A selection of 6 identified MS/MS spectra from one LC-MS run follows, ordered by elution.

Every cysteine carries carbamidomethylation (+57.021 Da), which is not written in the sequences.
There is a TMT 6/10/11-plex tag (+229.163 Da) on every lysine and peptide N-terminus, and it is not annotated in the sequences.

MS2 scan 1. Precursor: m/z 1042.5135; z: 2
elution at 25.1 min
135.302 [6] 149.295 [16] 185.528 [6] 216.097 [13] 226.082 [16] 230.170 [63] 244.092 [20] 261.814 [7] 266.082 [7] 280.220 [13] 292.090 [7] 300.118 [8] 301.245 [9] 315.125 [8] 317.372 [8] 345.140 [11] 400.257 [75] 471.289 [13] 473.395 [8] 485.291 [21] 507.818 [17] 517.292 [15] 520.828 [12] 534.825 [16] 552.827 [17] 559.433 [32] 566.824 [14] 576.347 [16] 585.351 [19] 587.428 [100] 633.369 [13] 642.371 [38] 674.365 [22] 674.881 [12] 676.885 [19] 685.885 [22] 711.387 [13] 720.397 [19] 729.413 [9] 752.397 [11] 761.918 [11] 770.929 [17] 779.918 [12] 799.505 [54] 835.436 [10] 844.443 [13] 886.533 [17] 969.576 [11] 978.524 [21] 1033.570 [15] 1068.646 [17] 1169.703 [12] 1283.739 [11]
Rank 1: KPDSM(ox)VTNSSTENEA, 90%
Modifications: oxidation on M5
Formula: C79[13C]8H144N20[15N]2O34S
Bonds covered: 5 of 14
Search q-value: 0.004
Peak assignments: 230.17 intact tag | 300.12 int(PDS) | 315.13 y3-H2O | 345.14 int(TEN) | 559.43 a1 | 587.43 b1 | 674.37 b8^2 | 752.40 b10-H2O^2 | 799.51 b3 | 886.53 b4 | 969.58 b5-CH4SO | 1033.57 b5 | 1068.65 b6-CH4SO

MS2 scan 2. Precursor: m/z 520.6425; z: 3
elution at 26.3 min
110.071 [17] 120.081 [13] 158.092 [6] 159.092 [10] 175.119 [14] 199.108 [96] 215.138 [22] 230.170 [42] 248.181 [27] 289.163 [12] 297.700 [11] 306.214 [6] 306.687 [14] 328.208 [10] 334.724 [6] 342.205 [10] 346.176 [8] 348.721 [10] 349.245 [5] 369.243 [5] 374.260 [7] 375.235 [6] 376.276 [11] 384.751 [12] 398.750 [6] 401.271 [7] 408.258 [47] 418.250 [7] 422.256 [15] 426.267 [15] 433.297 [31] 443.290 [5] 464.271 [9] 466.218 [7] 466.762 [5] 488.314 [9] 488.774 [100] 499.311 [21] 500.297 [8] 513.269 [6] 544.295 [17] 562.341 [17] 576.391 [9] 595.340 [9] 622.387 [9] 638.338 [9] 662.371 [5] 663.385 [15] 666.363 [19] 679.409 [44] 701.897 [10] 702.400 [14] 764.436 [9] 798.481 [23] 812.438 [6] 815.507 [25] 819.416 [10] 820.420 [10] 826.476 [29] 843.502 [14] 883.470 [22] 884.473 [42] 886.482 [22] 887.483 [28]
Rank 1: RPEAITTEGK, 90%
Modifications: only the fixed ones
Formula: C62[13C]8H120N16[15N]2O21
Bonds covered: 7 of 9
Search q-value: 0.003
Peak assignments: 230.17 intact tag | 306.69 b3^2 | 342.21 b4^2 | 376.28 y1 | 398.75 b5^2 | 433.30 y2 | 562.34 y3 | 595.34 b3-NH3 | 663.39 y4 | 764.44 y5

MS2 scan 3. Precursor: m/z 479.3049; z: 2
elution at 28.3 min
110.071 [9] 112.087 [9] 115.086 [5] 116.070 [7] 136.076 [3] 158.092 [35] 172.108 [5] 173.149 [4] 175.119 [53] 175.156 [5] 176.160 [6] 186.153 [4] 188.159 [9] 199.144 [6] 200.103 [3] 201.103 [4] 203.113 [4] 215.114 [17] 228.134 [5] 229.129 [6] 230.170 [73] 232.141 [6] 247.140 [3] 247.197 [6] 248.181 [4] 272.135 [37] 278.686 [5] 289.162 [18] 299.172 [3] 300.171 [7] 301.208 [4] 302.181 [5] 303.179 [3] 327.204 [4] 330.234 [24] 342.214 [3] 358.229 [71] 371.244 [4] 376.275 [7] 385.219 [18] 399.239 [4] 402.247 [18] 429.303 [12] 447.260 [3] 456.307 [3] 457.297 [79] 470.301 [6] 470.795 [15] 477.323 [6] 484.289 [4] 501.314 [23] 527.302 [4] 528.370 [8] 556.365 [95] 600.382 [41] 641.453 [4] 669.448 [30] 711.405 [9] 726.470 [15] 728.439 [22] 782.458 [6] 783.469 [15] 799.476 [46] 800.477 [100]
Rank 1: QVVIGGR, 99%
Modifications: only the fixed ones
Formula: C39[13C]4H77N12[15N]O11
Bonds covered: 6 of 6
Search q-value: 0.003
Peak assignments: 112.09 imm(R-NH3) | 158.09 y1-NH3 | 175.12 y1 | 199.14 int(VV) | 215.11 y2-NH3 | 228.13 int(IGG) | 230.17 intact tag | 232.14 y2 | 272.14 y3-NH3 | 289.16 y3 | 327.20 int(VIGG) | 330.23 a1 | 358.23 b1 | 385.22 y4-NH3 | 402.25 y4 | 429.30 a2 | 457.30 b2 | 470.30 precursor-H2O^2 | 470.80 precursor-NH3^2 | 484.29 y5-NH3 | 501.31 y5 | 528.37 a3 | 556.37 b3 | 600.38 y6 | 641.45 a4 | 669.45 b4 | 726.47 b5

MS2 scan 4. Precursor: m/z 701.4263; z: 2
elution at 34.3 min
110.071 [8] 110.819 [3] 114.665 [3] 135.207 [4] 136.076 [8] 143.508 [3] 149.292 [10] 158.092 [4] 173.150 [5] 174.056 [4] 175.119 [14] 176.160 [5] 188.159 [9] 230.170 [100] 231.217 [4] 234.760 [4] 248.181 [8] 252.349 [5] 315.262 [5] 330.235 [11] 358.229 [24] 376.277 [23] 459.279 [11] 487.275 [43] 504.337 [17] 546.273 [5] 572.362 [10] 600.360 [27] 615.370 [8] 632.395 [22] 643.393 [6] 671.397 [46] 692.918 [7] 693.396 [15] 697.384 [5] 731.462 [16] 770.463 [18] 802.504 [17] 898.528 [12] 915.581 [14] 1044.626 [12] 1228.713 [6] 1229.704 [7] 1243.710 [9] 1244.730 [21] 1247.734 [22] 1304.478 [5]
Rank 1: QELAVQQK, 99%
Modifications: only the fixed ones
Formula: C56[13C]8H110N14[15N]2O18
Bonds covered: 7 of 7
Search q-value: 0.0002
Peak assignments: 230.17 intact tag | 330.24 a1 | 358.23 b1 | 376.28 y1 | 459.28 a2 | 487.28 b2 | 504.34 y2 | 572.36 a3 | 600.36 b3 | 615.37 y3-NH3 | 632.40 y3 | 671.40 b4 | 692.92 precursor-NH3^2 | 731.46 y4 | 770.46 b5 | 802.50 y5 | 898.53 b6 | 915.58 y6 | 1044.63 y7

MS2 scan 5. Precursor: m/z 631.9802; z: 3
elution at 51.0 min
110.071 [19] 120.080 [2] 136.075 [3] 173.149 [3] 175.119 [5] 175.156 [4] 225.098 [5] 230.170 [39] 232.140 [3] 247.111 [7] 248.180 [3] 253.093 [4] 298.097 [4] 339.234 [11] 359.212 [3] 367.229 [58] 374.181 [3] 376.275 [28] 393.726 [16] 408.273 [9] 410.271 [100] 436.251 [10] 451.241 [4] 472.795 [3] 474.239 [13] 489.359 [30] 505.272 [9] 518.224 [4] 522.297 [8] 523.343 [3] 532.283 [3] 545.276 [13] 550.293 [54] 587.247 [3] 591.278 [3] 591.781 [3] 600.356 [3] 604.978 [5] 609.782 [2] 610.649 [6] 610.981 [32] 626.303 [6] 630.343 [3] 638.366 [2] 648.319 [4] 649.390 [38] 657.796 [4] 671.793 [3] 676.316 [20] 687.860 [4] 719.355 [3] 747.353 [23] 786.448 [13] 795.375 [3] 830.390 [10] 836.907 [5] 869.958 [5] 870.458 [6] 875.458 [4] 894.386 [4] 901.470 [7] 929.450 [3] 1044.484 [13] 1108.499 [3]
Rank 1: EDAMAM(ox)VDHCLK, 99%
Modifications: oxidation on M6
Formula: C73[13C]8H134N18[15N]2O25S3
Bonds covered: 11 of 11
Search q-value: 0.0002
Peak assignments: 110.07 imm(H) | 230.17 intact tag | 359.21 b1 | 376.28 y1 | 393.73 y4^2 | 451.24 y5^2 | 474.24 b2 | 489.36 y2 | 545.28 b3 | 610.65 precursor-CH4SO^3 | 626.30 precursor-NH3^3 | 648.32 a4 | 649.39 y3 | 676.32 b4 | 719.36 a5 | 747.35 b5 | 786.45 y4 | 830.39 b6-CH4SO | 894.39 b6 | 901.47 y5 | 1044.48 b8-CH4SO

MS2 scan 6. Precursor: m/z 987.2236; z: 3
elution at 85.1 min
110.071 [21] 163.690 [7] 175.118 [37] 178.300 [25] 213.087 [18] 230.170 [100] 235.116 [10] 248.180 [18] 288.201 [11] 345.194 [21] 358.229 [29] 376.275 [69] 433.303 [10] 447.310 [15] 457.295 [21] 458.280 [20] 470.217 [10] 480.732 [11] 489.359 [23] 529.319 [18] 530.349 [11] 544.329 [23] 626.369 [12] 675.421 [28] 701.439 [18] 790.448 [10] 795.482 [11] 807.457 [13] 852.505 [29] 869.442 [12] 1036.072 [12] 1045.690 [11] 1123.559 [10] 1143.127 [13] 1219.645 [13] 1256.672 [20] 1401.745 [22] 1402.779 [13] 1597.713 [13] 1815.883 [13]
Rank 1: GAVSVQQELDKESGALVDEVAK, 90%
Modifications: only the fixed ones
Formula: C120[13C]12H222N29[15N]3O43
Bonds covered: 10 of 21
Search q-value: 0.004
From protein: Methionine aminopeptidase 2 (Metap2, M0QW48)
Location: 47-68
Peak assignments: 230.17 intact tag | 358.23 b2 | 376.28 y1 | 447.31 y2 | 457.30 b3 | 544.33 b4 | 675.42 y4 | 790.45 y5 | 807.46 b11^2 | 852.51 y12^2 | 1036.07 b16^2 | 1143.13 b18^2 | 1256.67 b10

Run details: Species listed for the study: Homo sapiens and Mus musculus. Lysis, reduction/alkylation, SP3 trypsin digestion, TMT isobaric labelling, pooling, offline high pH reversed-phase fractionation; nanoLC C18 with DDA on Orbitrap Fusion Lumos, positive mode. Recorded for this sample: method: TMT isobaric labelling, high pH reversed-phase fractionation, nanoLC-MS/MS DDA; fraction: fraction 10. The digest was prepared with trypsin. For these spectra the fragmentation method was HCD.